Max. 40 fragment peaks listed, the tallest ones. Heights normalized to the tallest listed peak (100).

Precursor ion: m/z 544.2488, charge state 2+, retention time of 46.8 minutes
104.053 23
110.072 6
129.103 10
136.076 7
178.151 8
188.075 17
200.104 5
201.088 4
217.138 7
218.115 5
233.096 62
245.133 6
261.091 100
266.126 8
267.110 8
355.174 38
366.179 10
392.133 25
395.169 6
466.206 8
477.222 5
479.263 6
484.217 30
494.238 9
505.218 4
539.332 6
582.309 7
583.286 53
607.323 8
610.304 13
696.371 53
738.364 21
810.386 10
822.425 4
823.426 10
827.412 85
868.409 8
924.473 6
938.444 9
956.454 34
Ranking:
1. MEMLVEHQA: 0.99
Elemental formula: C45H74N12O15S2
Mass error: -0.7 ppm
Intensity explained: 83%
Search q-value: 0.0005
Assigned peaks:
* 104.05 = M immonium
* 110.07 = H immonium
* 200.10 = y2-H2O
* 201.09 = y2-NH3
* 217.14 = internal ML-CO
* 218.12 = y2
* 233.10 = a2
* 245.13 = internal ML
* 261.09 = b2
* 266.13 = internal HQ
* 267.11 = internal EH
* 355.17 = y3
* 366.18 = internal VEH
* 392.13 = b3
* 395.17 = internal EHQ
* 466.21 = y4-H2O
* 477.22 = a4
* 479.26 = internal LVEH
* 484.22 = y4
* 494.24 = internal VEHQ
* 505.22 = b4
* 583.29 = y5
* 696.37 = y6
* 810.39 = y7-NH3
* 827.41 = y7
* 938.44 = y8-H2O
* 956.45 = y8

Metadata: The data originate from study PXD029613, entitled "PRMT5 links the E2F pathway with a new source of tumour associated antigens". The analysed material came from Homo sapiens. Sample details: strain: HCT116; material: colon cancer cells. The peptides under study were measured in the absence of a protease digestion step. The peptides were measured on Orbitrap Fusion Lumos.